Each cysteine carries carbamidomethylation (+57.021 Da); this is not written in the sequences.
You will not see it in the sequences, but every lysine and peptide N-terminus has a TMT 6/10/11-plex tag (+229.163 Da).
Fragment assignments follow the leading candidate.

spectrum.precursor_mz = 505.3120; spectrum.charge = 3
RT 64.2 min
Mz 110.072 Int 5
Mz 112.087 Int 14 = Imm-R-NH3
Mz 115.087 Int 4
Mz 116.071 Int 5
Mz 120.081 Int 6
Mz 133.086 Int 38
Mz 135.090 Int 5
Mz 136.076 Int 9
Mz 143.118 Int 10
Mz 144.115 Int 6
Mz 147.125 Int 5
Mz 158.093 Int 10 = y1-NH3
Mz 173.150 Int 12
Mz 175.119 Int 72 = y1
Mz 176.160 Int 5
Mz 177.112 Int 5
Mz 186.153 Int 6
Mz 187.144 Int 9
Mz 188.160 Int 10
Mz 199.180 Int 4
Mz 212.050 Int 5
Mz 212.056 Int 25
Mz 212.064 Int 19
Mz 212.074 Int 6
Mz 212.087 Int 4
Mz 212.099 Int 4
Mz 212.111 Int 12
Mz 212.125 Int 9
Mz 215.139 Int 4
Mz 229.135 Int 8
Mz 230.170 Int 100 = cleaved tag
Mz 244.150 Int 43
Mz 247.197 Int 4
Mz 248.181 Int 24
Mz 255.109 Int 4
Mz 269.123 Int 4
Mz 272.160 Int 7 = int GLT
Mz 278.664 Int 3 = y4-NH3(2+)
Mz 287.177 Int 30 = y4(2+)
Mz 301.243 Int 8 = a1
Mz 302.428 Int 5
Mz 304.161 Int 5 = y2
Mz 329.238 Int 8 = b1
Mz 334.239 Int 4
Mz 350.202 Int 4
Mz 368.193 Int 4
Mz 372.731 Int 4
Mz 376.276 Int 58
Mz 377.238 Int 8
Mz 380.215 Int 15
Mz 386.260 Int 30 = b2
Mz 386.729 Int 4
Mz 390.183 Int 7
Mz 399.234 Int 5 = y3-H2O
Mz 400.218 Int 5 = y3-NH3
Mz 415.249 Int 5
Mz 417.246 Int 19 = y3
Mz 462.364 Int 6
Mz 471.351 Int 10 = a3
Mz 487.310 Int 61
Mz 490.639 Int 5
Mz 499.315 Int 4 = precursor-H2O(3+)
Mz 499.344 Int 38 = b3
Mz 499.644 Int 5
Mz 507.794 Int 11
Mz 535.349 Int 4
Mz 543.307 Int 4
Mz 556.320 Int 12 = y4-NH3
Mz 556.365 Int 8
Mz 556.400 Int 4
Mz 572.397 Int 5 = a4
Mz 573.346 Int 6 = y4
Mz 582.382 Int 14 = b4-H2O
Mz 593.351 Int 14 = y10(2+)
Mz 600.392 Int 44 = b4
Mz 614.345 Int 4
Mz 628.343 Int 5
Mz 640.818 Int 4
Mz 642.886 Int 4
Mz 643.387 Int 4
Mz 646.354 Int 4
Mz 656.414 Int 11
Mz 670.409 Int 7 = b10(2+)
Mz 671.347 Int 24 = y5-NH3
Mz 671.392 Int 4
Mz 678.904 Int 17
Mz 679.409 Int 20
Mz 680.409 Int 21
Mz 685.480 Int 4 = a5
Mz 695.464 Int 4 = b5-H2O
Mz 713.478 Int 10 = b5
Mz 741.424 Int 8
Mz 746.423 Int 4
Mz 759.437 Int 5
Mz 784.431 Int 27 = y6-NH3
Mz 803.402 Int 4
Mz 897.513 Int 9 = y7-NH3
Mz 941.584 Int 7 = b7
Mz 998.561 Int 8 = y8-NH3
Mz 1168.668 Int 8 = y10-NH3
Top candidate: VGLTILDRLER - 0.99
Modified residues: only the fixed ones
Elemental formula: C64[13C]4H121N18[15N]O19
Calculated mass: 1512.9191 Da
Precursor mass error: -3.2 ppm
Matched intensity: 46%
Bond coverage: 9 of 10
Protein: Methyltransferase type 11 domain-containing protein (Synpcc7942_1903, Q31LY6)
Species: Synechococcus elongatus
Precursor neutral mass: 1512.914 Da

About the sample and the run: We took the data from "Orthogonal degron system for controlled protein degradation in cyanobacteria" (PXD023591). The sample was taken from Synechococcus elongatus PCC 7942 = FACHB-805. Acetone precipitation, TFE-assisted reduction/alkylation, trypsin/LysC digestion, C18 StageTip cleanup, TMT labelling and pooling; nanoLC C18 125-min gradient on Q Exactive HF-X, top-15 HCD DDA. The sample: strain: PCC 7942; method: TMT labelling, nanoLC-MS/MS Q Exactive HF-X, HCD DDA; mixed conditions: uninduced, 2 h induced, 4 h induced degron system (3 replicates each). The sample was digested using trypsin.